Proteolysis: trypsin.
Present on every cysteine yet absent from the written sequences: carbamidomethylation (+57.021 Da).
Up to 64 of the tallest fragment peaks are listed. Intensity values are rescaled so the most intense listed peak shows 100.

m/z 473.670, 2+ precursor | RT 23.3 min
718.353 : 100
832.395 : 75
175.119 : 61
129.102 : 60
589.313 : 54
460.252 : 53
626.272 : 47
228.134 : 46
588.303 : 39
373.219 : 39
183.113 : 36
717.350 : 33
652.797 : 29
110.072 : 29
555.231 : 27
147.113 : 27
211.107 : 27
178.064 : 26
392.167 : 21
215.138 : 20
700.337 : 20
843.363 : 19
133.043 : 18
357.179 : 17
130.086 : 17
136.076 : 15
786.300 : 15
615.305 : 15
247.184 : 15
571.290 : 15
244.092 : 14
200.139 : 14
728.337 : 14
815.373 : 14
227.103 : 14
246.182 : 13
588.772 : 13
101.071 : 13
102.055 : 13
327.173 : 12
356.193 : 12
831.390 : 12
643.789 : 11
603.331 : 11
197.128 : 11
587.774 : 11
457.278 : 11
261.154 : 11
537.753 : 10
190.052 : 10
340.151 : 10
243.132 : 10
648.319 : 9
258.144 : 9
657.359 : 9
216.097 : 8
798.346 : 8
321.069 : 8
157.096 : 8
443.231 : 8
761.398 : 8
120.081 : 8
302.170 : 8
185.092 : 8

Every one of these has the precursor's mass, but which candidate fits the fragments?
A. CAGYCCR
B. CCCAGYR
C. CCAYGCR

Choice C, CCAYGCR.

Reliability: high
Fragment annotation: 133.043 [a1], 136.076 [imm(Y)], 175.119 [y1], 321.069 [b2], 392.167 [y3], 555.231 [y4], 626.272 [y5], 786.300 [y6]